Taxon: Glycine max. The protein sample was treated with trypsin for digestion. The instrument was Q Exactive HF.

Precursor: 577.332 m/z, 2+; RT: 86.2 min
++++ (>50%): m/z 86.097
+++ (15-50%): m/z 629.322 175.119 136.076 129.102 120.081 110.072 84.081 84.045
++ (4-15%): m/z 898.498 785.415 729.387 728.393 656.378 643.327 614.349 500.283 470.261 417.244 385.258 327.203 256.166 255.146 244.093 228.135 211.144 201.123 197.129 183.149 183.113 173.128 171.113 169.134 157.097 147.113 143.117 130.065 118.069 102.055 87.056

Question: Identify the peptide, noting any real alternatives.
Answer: {"VGVAVVPDLER": 0.99}

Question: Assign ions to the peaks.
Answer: immonium E-H2O at 84.045 | immonium L/I at 86.097 | immonium E at 102.055 | a2 at 129.102 | b2 at 157.097 | y1 at 175.119 | int GVA at 228.135 | b3 at 256.166 | b4 at 327.203 | y3 at 417.244 | y5 at 629.322 | y6 at 728.393 | y8 at 898.498

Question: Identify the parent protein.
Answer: DUF6817 domain-containing protein (LOC100806152, C6TLE4), residues 286 to 296 (other genes whose proteins hold it: 1).

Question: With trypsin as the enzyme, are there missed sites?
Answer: The peptide contains none.

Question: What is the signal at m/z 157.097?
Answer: m/z 157.097 is b2: the first 2 residues (VG), charge 1+.

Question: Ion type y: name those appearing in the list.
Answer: y1, y3, y5, y6 and y8.